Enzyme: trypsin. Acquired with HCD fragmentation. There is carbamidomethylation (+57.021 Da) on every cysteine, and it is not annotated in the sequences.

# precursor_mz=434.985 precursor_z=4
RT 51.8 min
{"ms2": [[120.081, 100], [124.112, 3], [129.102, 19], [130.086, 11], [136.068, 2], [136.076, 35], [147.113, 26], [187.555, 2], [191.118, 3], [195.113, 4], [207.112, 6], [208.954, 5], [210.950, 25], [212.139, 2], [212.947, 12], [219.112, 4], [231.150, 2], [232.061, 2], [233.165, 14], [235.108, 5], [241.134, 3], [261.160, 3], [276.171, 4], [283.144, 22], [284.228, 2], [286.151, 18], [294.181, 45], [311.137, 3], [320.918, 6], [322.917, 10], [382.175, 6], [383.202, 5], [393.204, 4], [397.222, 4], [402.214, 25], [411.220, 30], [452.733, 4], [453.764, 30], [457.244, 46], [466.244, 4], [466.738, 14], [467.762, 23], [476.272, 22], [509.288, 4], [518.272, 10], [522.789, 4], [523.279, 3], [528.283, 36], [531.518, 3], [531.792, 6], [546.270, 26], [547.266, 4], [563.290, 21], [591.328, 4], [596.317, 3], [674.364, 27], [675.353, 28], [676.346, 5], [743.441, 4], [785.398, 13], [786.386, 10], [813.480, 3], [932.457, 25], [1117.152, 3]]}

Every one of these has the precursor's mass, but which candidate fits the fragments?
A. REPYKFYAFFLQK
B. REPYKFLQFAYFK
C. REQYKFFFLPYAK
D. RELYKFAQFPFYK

B

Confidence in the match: near certain
Ion assignments:
  120.081 immonium F
  129.102 y1-H2O
  130.086 y1-NH3
  136.076 immonium Y
  147.113 y1
  191.118 internal FA-CO
  207.112 internal AY-CO
  219.112 internal FA
  233.165 internal FL-CO
  235.108 internal AY
  261.160 internal FL
  276.171 y2-H2O
  283.144 internal YF-CO
  286.151 b2
  294.181 y2
  311.137 internal YF
  382.175 internal FAY
  383.202 b3
  402.214 y6++
  411.220 b6++
  457.244 y3
  467.762 b7++
  518.272 a4
  522.789 b8-H2O++
  523.279 b8-NH3++
  528.283 y4
  531.792 b8++
  546.270 b4
  596.317 b9-H2O++
  674.364 b5
  675.353 y5
  786.386 y6-NH3